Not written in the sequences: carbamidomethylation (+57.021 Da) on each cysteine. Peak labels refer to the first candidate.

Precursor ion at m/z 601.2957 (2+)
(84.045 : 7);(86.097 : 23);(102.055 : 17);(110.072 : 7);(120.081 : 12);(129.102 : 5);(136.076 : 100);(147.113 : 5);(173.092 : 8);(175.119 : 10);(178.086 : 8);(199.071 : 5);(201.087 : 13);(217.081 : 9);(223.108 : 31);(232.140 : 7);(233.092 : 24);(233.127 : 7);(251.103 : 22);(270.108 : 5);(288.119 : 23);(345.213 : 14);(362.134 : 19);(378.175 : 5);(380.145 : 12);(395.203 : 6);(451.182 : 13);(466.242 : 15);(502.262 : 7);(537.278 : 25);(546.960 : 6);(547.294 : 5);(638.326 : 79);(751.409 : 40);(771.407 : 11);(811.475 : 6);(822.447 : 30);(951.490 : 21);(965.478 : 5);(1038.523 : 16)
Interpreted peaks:
m/z 136.076: immonium Y
m/z 638.326: y6+
m/z 751.409: y7+
m/z 223.108: a2+
m/z 822.447: y8+
m/z 537.278: y5+
m/z 233.092: b2-H2O+
m/z 288.119: int. SEA
m/z 86.097: immonium L/I
m/z 251.103: b2+
m/z 951.490: y9+
m/z 362.134: b3-H2O+
m/z 102.055: immonium E
m/z 1038.523: y10+
m/z 466.242: y4+
m/z 451.182: b4+
m/z 201.087: int. EA
m/z 380.145: b3+
m/z 175.119: y1+
m/z 217.081: int. SE
m/z 173.092: int. TA
m/z 84.045: immonium E-H2O
m/z 232.140: y2+
m/z 395.203: y3+
m/z 199.071: int. SE-H2O
m/z 378.175: y3-NH3+
m/z 270.108: int. SEA-H2O
Likeliest peptide: YSEAITAAYGR
Confidence: 99%
Theoretical neutral mass: 1200.5775 Da
Mass error: -0.5 ppm

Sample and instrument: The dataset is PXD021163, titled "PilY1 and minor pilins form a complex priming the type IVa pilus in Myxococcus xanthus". The analysed material came from Myxococcus xanthus DK 1622. Recorded for this sample: strain: DK1622 derivative. The digest was prepared with trypsin. For these measurements the instrument was Q Exactive.